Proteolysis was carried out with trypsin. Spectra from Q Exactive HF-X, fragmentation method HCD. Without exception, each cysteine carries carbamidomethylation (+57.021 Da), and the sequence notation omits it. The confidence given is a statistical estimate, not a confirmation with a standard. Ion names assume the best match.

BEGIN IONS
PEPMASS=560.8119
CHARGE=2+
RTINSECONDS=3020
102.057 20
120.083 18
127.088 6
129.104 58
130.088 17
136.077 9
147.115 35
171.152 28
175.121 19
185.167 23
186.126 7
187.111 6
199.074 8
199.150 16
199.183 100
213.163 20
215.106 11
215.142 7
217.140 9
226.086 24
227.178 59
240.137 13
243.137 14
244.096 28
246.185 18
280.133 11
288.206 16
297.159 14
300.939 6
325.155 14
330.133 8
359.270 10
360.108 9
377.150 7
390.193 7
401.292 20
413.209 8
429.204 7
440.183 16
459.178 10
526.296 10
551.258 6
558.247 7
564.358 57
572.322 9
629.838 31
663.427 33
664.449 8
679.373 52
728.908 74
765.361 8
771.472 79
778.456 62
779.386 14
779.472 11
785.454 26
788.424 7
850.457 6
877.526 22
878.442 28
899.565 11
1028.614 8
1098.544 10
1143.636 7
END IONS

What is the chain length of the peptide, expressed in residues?
Number of residues: 9.

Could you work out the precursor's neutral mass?
1119.609 Da, i.e. (m/z − 1.00728) × 2.

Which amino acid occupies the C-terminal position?
R = arginine.

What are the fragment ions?
102.057  a1+
136.077  immonium Y
175.121  y1+
226.086  b2-H2O+
244.096  b2+
288.206  y2+
325.155  b3-H2O+
401.292  y3+
440.183  b4-H2O+
564.358  y4+
663.427  y5+
778.456  y6+
877.526  y7+

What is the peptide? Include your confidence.
ENVDVYLLR (confidence 99%)
Likely co-fragmented peptide: ILVVDDEKPISDIVK, charge 3, m/z 561.67; its peaks: y1+ 147.115, b2+ 227.178, y2+ 246.185, y3+ 359.270, y7+ 771.472, y8+ 899.565, y9+ 1028.614, y10+ 1143.636